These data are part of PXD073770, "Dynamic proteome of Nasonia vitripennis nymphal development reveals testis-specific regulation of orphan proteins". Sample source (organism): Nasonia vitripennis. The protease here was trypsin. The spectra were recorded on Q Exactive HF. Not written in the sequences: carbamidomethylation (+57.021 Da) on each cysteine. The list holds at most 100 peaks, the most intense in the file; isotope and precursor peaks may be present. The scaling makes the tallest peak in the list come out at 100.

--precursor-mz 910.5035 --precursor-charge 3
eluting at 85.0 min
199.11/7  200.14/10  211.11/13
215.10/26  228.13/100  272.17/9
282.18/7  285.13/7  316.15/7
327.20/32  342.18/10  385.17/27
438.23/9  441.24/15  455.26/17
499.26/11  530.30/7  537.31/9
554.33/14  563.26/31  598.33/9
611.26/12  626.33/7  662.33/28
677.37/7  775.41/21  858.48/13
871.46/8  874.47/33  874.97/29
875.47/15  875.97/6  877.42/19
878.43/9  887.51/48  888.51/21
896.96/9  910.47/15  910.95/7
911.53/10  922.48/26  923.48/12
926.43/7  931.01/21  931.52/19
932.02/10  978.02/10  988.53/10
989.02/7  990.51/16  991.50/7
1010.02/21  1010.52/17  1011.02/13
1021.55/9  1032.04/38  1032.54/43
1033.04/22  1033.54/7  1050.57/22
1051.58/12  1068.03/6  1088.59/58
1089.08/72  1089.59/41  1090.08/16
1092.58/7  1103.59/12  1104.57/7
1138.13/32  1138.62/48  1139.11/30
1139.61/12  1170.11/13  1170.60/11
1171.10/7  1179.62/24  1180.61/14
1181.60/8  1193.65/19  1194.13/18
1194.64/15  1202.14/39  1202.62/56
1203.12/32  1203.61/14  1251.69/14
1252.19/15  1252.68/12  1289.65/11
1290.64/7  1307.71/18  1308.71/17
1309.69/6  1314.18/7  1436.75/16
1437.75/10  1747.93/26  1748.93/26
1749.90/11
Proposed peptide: INVQVISDLPTLEKEYPLFAAVNR
Match confidence: high
Modified residues: none | Molecular formula: C125H201N31O37 | Precursor error: +3.2 ppm | Matched intensity: 63% | Cleavages seen: 16 of 23 | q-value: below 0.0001
Peak identities: 530.30 y5+, 677.37 y6+, 887.51 y8+, 1050.57 y9+, 1179.62 y10+, 1307.71 y11+, 1436.75 y12+, 775.41 y13++, 1747.93 y15+, 874.47 y15++, 931.01 y16++, 988.53 y17++, 1032.04 y18++, 1088.59 y19++, 1138.13 y20++, 1202.14 y21++, 1251.69 y22++, 228.13 b2+, 327.20 b3+, 455.26 b4+, 554.33 b5+, 211.11 b2-NH3+, 438.23 b4-NH3+, 537.31 b5-NH3+, 200.14 a2+, 199.11 int. PT, 316.15 int. ISD, 342.18 int. NVQ, 441.24 int. NVQV, 874.97 y15++ isotope, 875.47 y15++ 2nd isotope, 875.97 y15++ 3rd isotope, 888.51 y8+ isotope, 931.52 y16++ isotope, 932.02 y16++ 2nd isotope, 989.02 y17++ isotope, 1032.54 y18++ isotope, 1033.04 y18++ 2nd isotope, 1033.54 y18++ 3rd isotope, 1051.58 y9+ isotope, 1089.08 y19++ isotope, 1089.59 y19++ 2nd isotope, 1090.08 y19++ 3rd isotope, 1138.62 y20++ isotope, 1139.11 y20++ 2nd isotope, 1139.61 y20++ 3rd isotope, 1180.61 y10+ isotope, 1252.19 y22++ isotope, 1308.71 y11+ isotope, 1437.75 y12+ isotope, 1748.93 y15+ isotope
Another precursor seems to contribute: DVLPTADPEPAFKDAAAVFLVGSM(ox)PR (3+), giving 215.10 b2+, 272.17 y2+, 563.26 y5+, 662.33 y6+, 922.48 y8+, 1021.55 y9+, 1092.58 y10+